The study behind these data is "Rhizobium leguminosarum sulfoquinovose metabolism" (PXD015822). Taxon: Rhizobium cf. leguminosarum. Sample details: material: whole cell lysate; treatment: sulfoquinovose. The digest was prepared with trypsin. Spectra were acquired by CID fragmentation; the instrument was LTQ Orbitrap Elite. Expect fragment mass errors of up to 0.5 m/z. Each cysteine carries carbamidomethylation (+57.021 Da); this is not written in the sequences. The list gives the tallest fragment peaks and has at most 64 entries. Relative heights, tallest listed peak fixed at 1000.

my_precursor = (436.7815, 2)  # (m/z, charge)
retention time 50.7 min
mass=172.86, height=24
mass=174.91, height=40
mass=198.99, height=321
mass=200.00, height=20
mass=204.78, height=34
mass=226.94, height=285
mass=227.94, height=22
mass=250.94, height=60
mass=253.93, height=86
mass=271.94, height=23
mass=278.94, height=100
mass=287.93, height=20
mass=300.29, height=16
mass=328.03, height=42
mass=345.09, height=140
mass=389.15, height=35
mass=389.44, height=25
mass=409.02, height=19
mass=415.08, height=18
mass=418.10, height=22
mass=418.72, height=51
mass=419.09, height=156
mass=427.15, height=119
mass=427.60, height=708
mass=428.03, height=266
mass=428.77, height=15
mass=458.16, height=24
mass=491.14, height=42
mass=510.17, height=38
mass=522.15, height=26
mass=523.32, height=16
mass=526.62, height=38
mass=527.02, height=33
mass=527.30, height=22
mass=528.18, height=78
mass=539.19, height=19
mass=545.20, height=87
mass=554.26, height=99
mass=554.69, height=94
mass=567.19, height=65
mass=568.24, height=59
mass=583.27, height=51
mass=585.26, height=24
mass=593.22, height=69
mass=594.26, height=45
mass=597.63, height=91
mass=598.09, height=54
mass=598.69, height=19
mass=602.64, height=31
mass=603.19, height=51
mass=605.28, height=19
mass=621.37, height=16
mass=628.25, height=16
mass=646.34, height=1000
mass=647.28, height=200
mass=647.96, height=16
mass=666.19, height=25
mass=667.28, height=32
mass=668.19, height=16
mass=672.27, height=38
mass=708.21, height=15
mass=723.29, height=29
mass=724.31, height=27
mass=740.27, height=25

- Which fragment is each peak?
  174.91 = y1 | 345.09 = y3 | 458.16 = y4 | 545.20 = y5 | 646.34 = y6 | 226.94 = b2 | 585.26 = b6 | 527.30 = y5-H2O | 510.17 = b5-H2O | 567.19 = b6-H2O | 198.99 = a2 | 427.60 = precursor-H2O^2 | 647.28 = y6+i

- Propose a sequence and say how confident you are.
  1. LITSLGIR - 0.99

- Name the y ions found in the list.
  y1, y3, y4, y5 and y6.

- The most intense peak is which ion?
  That peak, m/z 646.34, is y6: the last 6 residues (TSLGIR), charge 1+.